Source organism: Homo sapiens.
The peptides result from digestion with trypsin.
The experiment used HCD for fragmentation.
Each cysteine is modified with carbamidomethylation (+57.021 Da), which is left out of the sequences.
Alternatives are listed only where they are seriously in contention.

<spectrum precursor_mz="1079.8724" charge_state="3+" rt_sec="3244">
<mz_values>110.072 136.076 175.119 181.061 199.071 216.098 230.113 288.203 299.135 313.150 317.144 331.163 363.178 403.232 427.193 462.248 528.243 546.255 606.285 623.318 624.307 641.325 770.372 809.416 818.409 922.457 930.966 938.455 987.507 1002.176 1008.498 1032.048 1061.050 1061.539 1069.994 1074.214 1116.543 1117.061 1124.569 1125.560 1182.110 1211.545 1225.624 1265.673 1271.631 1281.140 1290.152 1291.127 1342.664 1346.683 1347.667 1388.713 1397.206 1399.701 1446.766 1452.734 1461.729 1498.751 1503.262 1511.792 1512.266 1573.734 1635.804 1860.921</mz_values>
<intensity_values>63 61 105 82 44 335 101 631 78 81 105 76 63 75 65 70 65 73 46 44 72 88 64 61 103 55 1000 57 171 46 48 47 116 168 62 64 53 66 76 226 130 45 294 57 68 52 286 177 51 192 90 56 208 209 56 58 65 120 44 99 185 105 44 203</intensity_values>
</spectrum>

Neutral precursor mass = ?
By the relation M = (m/z − 1.00728) × 3, M is 3236.595 Da.

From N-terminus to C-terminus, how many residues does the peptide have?
A total of 28 residues.

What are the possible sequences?
SQTQTLESLEFIPQHVGAFSVEKYDDIR
Chance of being right: 0.99
Also possible: none close

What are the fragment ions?
110.072 (imm H); 136.076 (imm Y); 175.119 (y1+); 199.071 (b2-NH3+); 216.098 (b2+); 230.113 (internal-QT); 288.203 (y2+); 299.135 (b3-H2O+); 313.150 (internal-TQT-H2O); 317.144 (b3+); 331.163 (internal-TQT); 363.178 (internal-PQH); 403.232 (y3+); 427.193 (b4-H2O+); 462.248 (internal-PQHV); 528.243 (b5-H2O+); 546.255 (b5+); 641.325 (b6-H2O+); 770.372 (b7-H2O+); 809.416 (y6+); 818.409 (y14++); 922.457 (y16-NH3++); 930.966 (y16++); 938.455 (y7+); 987.507 (y17++); 1061.050 (y18++); 1074.214 (precursor-NH3+++); 1116.543 (y19-H2O++); 1117.061 (y19-NH3++); 1124.569 (y9+); 1125.560 (y19++); 1182.110 (y20++); 1225.624 (y21++); 1271.631 (y10+); 1281.140 (y22-H2O++); 1290.152 (y22++); 1342.664 (y11+); 1346.683 (y23++); 1388.713 (y24-NH3++); 1397.206 (y24++); 1399.701 (y12+); 1452.734 (y25-NH3++); 1498.751 (y13+); 1503.262 (y26-NH3++); 1635.804 (y14+); 1860.921 (y16+)

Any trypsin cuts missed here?
Uncut after K23; total 1.

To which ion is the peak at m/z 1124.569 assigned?
mz=1124.569; ion=y9+; description=the last 9 residues (SVEKYDDIR), charge 1+

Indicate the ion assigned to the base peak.
At m/z 930.966: y16++, corresponding to the last 16 residues (PQHVGAFSVEKYDDIR), charge 2+.

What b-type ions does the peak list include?
b2, b3 and b5.